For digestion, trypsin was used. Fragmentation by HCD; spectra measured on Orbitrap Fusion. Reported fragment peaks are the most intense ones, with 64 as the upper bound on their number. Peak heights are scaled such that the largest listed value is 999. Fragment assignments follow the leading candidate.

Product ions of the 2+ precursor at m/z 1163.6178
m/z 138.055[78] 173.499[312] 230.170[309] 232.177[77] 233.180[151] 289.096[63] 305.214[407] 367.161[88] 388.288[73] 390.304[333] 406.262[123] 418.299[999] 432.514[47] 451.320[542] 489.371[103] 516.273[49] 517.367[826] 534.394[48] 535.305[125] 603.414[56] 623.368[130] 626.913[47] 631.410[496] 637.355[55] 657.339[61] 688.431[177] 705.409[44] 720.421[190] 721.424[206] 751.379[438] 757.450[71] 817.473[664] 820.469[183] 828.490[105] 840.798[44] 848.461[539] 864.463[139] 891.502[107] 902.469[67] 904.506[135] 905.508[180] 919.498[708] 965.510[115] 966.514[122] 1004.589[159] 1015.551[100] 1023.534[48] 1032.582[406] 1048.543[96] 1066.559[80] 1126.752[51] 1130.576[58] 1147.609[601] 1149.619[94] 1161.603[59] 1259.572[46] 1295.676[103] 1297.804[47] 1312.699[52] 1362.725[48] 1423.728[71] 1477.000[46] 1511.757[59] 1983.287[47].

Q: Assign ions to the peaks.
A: 451.320 = y1 | 623.368 = y3 | 720.421 = y4 | 817.473 = y5 | 904.506 = y6 | 1161.603 = y8 | 406.262 = b1 | 535.305 = b2 | 751.379 = b4 | 864.463 = b5 | 965.510 = b6 | 1066.559 = b7 | 1048.543 = b7-H2O | 1147.609 = b8-H2O | 367.161 = internal PPGD | 305.214 = whole tag | 966.514 = b6 13C

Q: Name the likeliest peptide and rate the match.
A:
1) [TMTpro]-TETDITTVEQSPPGDK[TMTpro] (confidence 0.99)